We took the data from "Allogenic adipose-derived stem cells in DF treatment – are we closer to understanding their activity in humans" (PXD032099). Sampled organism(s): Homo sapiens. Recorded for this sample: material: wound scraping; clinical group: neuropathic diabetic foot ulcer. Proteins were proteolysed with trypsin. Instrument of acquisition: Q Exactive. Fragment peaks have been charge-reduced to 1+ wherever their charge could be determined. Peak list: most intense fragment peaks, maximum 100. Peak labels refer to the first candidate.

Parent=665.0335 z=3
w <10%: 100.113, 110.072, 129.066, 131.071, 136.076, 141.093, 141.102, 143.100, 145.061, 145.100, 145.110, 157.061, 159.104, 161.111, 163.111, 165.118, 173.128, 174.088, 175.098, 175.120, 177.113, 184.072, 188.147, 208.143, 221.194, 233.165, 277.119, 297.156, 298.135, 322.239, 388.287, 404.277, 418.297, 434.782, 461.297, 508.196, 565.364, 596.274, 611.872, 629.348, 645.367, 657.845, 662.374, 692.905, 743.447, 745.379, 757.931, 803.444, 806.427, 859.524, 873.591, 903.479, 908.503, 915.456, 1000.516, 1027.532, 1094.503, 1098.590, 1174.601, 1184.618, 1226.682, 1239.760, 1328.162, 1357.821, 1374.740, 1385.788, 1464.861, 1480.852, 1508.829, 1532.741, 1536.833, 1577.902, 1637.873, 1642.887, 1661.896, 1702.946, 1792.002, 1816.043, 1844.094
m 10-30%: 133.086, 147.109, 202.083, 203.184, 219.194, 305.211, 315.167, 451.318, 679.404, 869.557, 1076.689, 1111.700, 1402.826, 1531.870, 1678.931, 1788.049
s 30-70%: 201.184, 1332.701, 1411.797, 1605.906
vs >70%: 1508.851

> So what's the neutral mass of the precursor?
It is 1992.079 Da, since (m/z − 1.00728) × 3 gives that value.

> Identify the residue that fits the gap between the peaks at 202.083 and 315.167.
Taking the difference yields 113.084, in agreement with leucine or isoleucine (L/I), residue mass 113.084.

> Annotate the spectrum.
136.076 Imm-Y | 174.088 a2 | 184.072 b2-H2O | 202.083 b2 | 297.156 b3-H2O | 298.135 b3-NH3 | 305.211 cleaved tag | 315.167 b3 | 451.318 y1 | 565.364 y2 | 611.872 y5-NH3 2+ | 657.845 b8 2+ | 662.374 y3-NH3 | 679.404 y3 | 757.931 y7-NH3 2+ | 1111.700 y4 | 1239.760 y5 | 1385.788 y6-NH3 | 1402.826 y6 | 1531.870 y7 | 1661.896 y8-NH3 | 1678.931 y8 | 1792.002 y9

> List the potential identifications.
NSLFEYQK[+304.2054]NNK[+304.2054]
ID confidence: 99%

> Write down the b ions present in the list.
b2, b3 and b8.

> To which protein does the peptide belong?
Fibrinogen alpha chain (FGA, P02671), residues 90 to 100.

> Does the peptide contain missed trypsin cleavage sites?
1 missed: after K8.